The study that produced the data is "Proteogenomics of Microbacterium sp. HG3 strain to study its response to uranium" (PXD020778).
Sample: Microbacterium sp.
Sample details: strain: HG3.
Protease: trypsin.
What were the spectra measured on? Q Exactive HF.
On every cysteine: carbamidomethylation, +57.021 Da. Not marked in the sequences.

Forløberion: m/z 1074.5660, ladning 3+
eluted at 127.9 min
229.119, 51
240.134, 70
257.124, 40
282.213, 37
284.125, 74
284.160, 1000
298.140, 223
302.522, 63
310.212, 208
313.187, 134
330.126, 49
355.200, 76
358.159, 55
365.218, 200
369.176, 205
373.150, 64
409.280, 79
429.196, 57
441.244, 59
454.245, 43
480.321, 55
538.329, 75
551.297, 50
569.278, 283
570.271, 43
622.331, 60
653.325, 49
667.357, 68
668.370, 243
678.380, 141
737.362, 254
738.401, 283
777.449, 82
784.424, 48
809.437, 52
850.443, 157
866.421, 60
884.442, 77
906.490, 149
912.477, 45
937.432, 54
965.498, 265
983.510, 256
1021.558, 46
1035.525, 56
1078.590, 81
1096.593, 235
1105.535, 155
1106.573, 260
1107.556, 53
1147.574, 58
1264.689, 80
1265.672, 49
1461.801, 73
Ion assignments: 284.160 y3 +PAP, 355.200 y4 +A, 1021.558 y10, 313.187 b3 +AIQ, 441.244 b5 +AG, 668.370 b7 +QV, 884.442 b9 +DT, 983.510 b10 +V, 1096.593 b11 +L, 1264.689 b13 +PA, 906.490 y9-H2O, 551.297 b6-H2O, 866.421 b9-H2O, 965.498 b10-H2O, 1078.590 b11-H2O, 229.119 internal VE, 240.134 internal APA, 257.124 internal QAG, 284.125 internal ADP, 298.140 internal PAE, 310.212 internal VLP, 330.126 internal EEA, 358.159 internal VEE, 365.218 internal PAPV, 369.176 internal PAEA, 373.150 internal WAD, 409.280 internal PIVV, 429.196 internal VEEA, 454.245 internal APVW, 622.331 internal PAPVWA
Best match: AIQAGQVDTVLPAPVWADPAEAPIVVEEAPAP (0.90)
Mods: none
Molecular formula: C147H229N35O46
Calculated monoisotopic mass: 3220.6656 Da
Error: +3.3 ppm
Precursor neutral mass: 3220.676 Da